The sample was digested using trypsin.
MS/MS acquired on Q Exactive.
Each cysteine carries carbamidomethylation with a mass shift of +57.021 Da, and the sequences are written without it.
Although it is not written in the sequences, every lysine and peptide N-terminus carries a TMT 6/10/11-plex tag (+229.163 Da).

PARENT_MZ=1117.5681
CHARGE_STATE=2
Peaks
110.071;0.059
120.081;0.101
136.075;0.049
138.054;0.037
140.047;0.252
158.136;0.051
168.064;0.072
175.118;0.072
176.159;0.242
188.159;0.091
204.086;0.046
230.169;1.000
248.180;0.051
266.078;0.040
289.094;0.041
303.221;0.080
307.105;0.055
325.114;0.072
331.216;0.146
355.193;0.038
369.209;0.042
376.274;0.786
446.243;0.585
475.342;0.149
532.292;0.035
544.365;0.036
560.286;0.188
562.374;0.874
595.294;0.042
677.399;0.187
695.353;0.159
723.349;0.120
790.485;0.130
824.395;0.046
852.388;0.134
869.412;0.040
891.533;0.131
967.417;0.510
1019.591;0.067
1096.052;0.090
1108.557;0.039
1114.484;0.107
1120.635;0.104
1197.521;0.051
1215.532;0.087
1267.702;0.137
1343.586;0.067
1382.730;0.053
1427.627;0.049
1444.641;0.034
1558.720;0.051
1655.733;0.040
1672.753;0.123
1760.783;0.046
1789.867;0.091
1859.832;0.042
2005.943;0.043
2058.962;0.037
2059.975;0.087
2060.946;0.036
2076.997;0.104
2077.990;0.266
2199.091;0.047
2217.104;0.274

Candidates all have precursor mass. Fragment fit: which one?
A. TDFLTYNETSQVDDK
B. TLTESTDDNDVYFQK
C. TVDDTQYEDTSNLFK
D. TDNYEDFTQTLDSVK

Option D. b and y ions matched to peaks: 3 for A, 2 for B, 2 for C and 21 for D.

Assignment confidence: firm
Explained peaks:
- immonium F, 120.081
- immonium Y, 136.075
- cleaved tag, 230.169
- a(1), 303.221
- b(1), 331.216
- y(1), 376.274
- b(2), 446.243
- y(2), 475.342
- a(3), 532.292
- y(3)-H2O, 544.365
- b(3), 560.286
- y(3), 562.374
- y(4), 677.399
- a(4), 695.353
- b(4), 723.349
- y(5), 790.485
- a(5), 824.395
- b(5), 852.388
- y(6), 891.533
- b(6), 967.417
- y(7), 1019.591
- precursor-H2O²⁺, 1108.557
- b(7), 1114.484
- y(8), 1120.635
- b(8)-H2O, 1197.521
- b(8), 1215.532
- y(9), 1267.702
- b(9), 1343.586
- y(10), 1382.730
- b(10), 1444.641
- b(12)-NH3, 1655.733
- b(12), 1672.753